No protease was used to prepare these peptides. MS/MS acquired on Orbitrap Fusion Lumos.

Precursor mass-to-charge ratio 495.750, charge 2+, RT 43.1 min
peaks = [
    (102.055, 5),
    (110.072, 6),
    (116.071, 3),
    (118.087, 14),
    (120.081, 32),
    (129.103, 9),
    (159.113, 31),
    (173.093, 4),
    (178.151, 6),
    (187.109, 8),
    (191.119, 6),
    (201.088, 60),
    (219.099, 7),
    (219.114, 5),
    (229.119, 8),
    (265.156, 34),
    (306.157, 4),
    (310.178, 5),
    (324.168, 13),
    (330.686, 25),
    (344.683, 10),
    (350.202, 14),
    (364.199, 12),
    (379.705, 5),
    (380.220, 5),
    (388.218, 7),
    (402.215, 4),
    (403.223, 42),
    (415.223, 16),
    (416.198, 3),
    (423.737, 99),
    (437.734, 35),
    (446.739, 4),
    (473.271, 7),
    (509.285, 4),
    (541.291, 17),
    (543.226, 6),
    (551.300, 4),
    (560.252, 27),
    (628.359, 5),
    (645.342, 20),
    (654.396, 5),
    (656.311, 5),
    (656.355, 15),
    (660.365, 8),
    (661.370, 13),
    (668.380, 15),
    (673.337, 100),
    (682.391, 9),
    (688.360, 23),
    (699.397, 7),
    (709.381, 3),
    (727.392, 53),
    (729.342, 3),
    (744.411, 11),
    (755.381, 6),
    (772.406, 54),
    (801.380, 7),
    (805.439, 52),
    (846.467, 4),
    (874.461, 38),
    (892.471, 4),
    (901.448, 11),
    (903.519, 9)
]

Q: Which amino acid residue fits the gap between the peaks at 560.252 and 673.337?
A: Gap of 113.085 observed, consistent with residue mass 113.084 for leucine or isoleucine (L/I).

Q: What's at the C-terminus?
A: Alanine (A).

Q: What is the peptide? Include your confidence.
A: KEGMNIVEA
Est. probability: 98%

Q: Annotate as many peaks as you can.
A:
- 219.099: y2
- 560.252: b5
- 673.337: b6
- 772.406: b7
- 901.448: b8
- 201.088: y2-H2O
- 543.226: b5-NH3
- 656.311: b6-NH3
- 755.381: b7-NH3
- 645.342: a6
- 744.411: a7
- 416.198: int GMNI
- 102.055: E immonium
Looks chimeric with: SVHKGFAFV (2+, m/z 496.27): y1 118.087, b2 187.109, y2 265.156, b3 324.168, b5 509.285, b6 656.355, y6 668.380, b7 727.392, y7 805.439, b8 874.461